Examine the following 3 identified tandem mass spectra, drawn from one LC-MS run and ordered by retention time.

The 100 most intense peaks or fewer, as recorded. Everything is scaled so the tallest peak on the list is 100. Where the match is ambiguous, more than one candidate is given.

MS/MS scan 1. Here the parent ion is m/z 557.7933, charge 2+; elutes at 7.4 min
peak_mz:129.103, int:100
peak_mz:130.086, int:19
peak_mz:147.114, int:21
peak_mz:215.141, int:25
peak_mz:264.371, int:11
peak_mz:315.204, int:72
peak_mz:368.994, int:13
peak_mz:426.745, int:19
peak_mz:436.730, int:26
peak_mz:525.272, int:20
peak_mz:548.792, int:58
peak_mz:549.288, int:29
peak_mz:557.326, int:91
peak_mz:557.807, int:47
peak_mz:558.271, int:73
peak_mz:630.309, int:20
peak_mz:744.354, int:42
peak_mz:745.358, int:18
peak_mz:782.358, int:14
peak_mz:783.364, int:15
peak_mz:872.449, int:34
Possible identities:
1. EIKNAEDPAK | almost certain
Formula: C47H79N13O18; Explained intensity: 60%; Protein: Acetyl-CoA carboxylase, carboxyltransferase component (SAMN02745219_00002, A0A1M6A4P3); Residues whose order the peaks leave open: E1-I2, A5-D7, P8-A9
Ions assigned: 129.10 (y1-H2O), 130.09 (y1-NH3), 147.11 (y1), 215.14 (a2), 315.20 (y3), 436.73 (y8^2), 548.79 (p-H2O^2), 630.31 (y6), 744.35 (y7), 745.36 (y7 M+1), 782.36 (b7-H2O), 783.36 (b7-NH3), 872.45 (y8)

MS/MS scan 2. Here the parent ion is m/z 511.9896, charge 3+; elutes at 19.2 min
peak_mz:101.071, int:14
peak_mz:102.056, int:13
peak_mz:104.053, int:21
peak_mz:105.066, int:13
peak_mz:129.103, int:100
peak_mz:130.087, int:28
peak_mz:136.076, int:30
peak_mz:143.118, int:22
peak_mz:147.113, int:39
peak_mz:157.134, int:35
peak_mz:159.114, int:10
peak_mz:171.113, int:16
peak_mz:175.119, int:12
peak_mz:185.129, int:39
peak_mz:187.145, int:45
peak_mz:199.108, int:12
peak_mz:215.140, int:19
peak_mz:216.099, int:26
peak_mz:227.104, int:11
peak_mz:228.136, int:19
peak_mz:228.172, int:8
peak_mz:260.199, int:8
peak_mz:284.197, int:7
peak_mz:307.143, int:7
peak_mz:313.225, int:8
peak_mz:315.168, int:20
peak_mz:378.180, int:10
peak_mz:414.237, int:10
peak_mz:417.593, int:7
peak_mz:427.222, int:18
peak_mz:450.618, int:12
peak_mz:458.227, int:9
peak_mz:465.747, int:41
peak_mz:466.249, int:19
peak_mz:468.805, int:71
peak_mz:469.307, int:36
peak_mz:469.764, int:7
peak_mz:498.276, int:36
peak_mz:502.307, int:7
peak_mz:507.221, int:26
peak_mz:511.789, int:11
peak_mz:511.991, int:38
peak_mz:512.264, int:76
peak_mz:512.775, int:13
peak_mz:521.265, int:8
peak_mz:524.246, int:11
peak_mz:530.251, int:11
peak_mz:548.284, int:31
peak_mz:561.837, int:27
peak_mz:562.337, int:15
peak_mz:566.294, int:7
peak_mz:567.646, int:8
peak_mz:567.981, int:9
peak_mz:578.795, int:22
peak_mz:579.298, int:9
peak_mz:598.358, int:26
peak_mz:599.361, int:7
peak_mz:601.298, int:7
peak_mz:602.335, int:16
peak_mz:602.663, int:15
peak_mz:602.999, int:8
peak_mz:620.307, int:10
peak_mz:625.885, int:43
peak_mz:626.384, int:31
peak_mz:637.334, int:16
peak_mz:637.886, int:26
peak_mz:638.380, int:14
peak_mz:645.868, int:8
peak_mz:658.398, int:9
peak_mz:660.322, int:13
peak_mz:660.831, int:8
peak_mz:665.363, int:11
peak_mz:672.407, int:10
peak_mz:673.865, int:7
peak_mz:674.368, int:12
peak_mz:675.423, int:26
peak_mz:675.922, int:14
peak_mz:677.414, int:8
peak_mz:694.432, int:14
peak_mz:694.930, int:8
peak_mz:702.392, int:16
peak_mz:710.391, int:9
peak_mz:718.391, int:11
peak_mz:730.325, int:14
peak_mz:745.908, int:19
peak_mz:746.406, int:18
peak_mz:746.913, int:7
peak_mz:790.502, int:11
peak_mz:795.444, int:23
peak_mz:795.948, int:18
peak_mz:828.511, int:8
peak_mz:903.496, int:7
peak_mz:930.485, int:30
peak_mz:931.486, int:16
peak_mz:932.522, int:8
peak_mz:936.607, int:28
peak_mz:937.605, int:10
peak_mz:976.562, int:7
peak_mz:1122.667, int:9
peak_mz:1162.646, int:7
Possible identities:
1. ALVKADPNLRPVLK | almost certain
Formula: C70H124N20O18; Explained intensity: 41%; Protein: Small ribosomal subunit protein uS9 (rpsI, A0A1M6GB14); Residues whose order the peaks leave open: A1-L2, A5-D6, P7-V12
Ions assigned: 129.10 (y1-H2O), 130.09 (y1-NH3), 147.11 (y1), 157.13 (a2), 185.13 (b2), 260.20 (y2), 284.20 (b3), 315.17 (internal KAD), 414.24 (internal VKAD), 417.59 (y11^3), 450.62 (y12^3), 468.81 (y8^2), 469.31 (y8^2 M+1), 511.99 (p^3), 561.84 (y10^2), 562.34 (y10^2 M+1), 598.36 (b6), 599.36 (b6 M+1), 625.89 (y11^2), 626.38 (y11^2 M+1), 637.89 (b12^2), 675.42 (y12^2), 675.92 (y12^2 M+1), 677.41 (internal PNLRPV), 694.43 (b13^2), 694.93 (b13^2 M+1), 936.61 (y8), 937.61 (y8 M+1), 1122.67 (y10)

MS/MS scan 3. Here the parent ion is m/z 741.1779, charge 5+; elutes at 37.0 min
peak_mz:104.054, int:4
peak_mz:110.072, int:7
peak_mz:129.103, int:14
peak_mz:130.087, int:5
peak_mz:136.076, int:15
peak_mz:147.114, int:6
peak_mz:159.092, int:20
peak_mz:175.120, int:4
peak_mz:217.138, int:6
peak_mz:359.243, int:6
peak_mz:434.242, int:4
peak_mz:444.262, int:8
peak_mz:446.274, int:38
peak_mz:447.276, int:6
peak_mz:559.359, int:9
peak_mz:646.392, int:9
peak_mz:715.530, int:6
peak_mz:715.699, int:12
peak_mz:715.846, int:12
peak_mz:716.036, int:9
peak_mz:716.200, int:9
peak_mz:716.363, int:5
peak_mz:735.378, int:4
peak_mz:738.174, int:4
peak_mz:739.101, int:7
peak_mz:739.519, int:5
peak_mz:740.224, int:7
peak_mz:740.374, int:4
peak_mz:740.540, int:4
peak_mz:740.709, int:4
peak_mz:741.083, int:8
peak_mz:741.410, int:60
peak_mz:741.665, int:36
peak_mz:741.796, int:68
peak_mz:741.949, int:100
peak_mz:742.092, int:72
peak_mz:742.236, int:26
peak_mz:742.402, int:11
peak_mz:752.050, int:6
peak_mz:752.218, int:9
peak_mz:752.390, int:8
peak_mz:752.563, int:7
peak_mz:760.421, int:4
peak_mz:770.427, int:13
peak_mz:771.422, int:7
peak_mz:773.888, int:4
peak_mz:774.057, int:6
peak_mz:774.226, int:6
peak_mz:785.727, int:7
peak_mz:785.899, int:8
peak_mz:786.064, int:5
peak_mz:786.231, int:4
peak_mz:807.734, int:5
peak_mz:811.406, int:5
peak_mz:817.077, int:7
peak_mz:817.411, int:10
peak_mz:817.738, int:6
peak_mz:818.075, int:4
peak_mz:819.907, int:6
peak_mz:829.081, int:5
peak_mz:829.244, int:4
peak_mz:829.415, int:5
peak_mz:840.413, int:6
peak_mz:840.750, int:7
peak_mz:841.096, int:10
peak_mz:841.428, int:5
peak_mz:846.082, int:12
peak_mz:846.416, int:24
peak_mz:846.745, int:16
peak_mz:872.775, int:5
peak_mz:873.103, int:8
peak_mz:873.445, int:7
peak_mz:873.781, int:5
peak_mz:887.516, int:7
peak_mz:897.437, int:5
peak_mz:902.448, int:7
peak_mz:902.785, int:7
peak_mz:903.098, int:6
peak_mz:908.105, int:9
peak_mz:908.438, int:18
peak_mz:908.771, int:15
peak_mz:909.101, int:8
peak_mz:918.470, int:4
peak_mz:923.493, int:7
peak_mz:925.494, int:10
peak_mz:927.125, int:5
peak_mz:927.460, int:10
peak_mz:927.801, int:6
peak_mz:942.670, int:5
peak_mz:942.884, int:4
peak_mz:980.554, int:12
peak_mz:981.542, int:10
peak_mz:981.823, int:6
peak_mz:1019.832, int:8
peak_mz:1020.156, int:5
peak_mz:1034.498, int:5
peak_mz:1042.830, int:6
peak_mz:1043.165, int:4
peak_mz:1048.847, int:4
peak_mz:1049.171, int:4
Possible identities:
1. YVIHTVGPIWSGGNRGEDELLHNAYYNSLSLAR | almost certain
Formula: C166H249N47O50; Explained intensity: 30%; Protein: O-acetyl-ADP-ribose deacetylase (GFC01_14830, A0A6N7IUC8); Residues whose order the peaks leave open: Y1-G7, G12-E19, L20-A24, L31-A32
Ions assigned: 110.07 (immonium H), 136.08 (immonium Y), 159.09 (immonium W), 175.12 (y1), 359.24 (y3), 434.24 (b8^2), 446.27 (y4), 447.28 (y4 M+1), 559.36 (y5), 646.39 (y6), 760.42 (y7), 770.43 (b7), 817.08 (y22^3), 817.41 (y22^3 M+1), 846.08 (y23^3), 846.42 (y23^3 M+1), 846.75 (y23^3 M+2), 872.78 (b24^3), 873.10 (b24^3 M+1), 873.45 (b24^3 M+2), 873.78 (b24^3 M+3), 908.11 (y24^3), 908.44 (y24^3 M+1), 908.77 (y24^3 M+2), 909.10 (y24^3 M+3), 923.49 (y8), 927.13 (b25^3), 927.46 (b25^3 M+1), 927.80 (b25^3 M+2), 980.55 (b9), 1034.50 (b19^2)

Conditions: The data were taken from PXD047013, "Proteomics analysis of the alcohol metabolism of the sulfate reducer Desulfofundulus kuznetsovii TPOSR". Taxon: Desulfofundulus sp. TPOSR. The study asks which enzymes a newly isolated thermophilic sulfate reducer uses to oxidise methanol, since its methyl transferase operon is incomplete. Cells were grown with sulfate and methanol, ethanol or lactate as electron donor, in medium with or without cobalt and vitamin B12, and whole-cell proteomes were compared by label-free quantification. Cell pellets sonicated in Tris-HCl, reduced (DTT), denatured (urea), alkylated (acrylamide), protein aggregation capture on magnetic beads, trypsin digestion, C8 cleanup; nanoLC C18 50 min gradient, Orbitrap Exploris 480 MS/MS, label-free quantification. Sample details: strain: TPOSR (DSM 110707); genome: GCF_011393055.1; material: cells; treatment: lactate (20 mM) as electron donor; time: mid-exponential phase. The protein sample was treated with trypsin for digestion. The measurements used Orbitrap Exploris 480 as the mass spectrometer and HCD for fragmentation.